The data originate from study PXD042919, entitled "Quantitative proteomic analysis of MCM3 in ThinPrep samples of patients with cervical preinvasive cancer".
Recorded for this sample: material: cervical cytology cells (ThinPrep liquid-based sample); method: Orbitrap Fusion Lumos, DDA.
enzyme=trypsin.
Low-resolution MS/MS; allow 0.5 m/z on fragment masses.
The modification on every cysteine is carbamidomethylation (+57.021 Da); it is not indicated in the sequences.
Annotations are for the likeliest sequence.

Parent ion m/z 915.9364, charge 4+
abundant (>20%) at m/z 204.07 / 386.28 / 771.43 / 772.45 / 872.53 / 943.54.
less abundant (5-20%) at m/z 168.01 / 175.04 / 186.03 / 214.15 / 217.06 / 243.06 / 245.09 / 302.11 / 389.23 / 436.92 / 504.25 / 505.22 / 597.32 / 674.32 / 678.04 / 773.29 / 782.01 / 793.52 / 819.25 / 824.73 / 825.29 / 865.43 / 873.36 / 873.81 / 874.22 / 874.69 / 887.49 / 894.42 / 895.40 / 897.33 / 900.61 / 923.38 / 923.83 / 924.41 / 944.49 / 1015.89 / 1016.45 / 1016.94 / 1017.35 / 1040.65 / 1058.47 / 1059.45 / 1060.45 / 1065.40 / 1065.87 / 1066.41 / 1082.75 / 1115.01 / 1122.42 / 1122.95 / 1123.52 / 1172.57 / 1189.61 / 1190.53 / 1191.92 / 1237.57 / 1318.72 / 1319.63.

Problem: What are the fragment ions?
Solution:
175.04	y1 +R
389.23	y3 +LT
504.25	y4 +D
674.32	y6 +GI
771.43	y7 +P
386.28	y7^2+
872.53	y8 +T
436.92	y8^2+
943.54	y9 +A
1058.47	y10 +D
1189.61	y11 +M
243.06	b2 +KN
873.81	b14^2+
923.38	b15^2+ +V
1016.45	b17^2+ +GQ
1065.40	b18^2+ +V
1122.95	b19^2+ +N
782.01	b20^3+ +V
1040.65	y10-H2O
897.33	b7-NH3
1318.72	y12 or b10
772.45	y7 13C
873.36	y8 13C
944.49	y9 13C
1059.45	y10 13C
1190.53	y11 13C

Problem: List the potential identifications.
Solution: {"KNHEEEM(+15.99)KEFSNQVVGQVNVEMDATPGIDLTR": "98%"}

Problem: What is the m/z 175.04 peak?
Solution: m/z 175.04: y1, the last residue (R), charge 1+.